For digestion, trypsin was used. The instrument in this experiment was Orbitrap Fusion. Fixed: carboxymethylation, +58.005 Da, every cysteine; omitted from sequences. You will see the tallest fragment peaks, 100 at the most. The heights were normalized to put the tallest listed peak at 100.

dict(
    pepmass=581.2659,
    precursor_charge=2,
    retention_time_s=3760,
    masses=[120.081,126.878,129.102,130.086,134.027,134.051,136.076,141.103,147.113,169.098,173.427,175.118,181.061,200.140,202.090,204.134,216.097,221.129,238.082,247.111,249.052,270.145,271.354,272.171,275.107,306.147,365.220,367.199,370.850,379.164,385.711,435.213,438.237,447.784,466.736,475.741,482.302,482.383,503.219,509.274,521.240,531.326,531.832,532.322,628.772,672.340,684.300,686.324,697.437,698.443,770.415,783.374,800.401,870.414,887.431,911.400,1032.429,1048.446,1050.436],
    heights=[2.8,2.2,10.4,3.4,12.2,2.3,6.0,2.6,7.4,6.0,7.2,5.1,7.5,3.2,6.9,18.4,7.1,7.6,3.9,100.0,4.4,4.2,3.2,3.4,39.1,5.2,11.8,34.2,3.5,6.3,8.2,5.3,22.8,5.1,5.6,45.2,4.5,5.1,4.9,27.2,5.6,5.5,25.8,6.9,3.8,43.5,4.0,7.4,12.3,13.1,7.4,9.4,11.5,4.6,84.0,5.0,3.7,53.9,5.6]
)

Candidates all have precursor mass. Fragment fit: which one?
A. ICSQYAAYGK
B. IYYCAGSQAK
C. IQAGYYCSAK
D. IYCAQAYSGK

ICSQYAAYGK, choice A.

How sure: 99%
Explained peaks:
a2: 247.111
y8: 887.431
y9: 1048.446
y6: 672.340
b2: 275.107
y3: 367.199
y5: 509.274
y4: 438.237
y2: 204.134
y7: 800.401
y1-H2O: 129.102
y7-NH3: 783.374
y1: 147.113
internal SQ: 216.097
internal SQY: 379.164
imm(Y): 136.076
y8-H2O^2+: 435.213
internal YAA: 306.147
y1-NH3: 130.086